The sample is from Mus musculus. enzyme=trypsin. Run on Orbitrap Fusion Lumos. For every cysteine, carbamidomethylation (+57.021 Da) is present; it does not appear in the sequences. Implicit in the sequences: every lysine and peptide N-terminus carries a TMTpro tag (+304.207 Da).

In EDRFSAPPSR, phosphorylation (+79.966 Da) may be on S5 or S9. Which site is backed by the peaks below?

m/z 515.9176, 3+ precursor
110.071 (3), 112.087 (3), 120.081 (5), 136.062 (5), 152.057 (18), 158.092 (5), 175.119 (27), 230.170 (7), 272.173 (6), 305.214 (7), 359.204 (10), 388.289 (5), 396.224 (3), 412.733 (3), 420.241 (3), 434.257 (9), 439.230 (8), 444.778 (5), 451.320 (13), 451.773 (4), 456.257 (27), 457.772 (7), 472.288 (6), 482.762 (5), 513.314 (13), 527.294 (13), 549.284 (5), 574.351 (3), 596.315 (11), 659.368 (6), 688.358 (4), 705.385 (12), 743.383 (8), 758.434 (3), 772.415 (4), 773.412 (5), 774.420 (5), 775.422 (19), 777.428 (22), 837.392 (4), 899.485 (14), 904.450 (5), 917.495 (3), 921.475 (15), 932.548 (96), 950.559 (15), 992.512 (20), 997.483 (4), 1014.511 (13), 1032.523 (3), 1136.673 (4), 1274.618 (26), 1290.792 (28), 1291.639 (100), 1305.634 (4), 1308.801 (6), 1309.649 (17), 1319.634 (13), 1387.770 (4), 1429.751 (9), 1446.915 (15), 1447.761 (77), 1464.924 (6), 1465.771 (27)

Site assignment: S5 (EDRFS(+79.97)APPSR). y3 at 359.204, y4 at 456.257 and y5 at 527.294 will fit S5 but will not fit S9.

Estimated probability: 0.99
Peak labels:
m/z 175.119: y1
m/z 359.204: y3
m/z 456.257: y4
m/z 527.294: y5
m/z 434.257: b1
m/z 549.284: b2
m/z 705.385: b3
m/z 158.092: y1-NH3
m/z 439.230: y4-NH3
m/z 596.315: y6-H3PO4
m/z 743.383: y7-H3PO4
m/z 899.485: y8-H3PO4
m/z 1014.511: y9-H3PO4
m/z 688.358: b3-NH3
m/z 921.475: b5-H3PO4
m/z 992.512: b6-H3PO4
m/z 112.087: R-NH3 immonium
m/z 120.081: F immonium
m/z 305.214: cleaved tag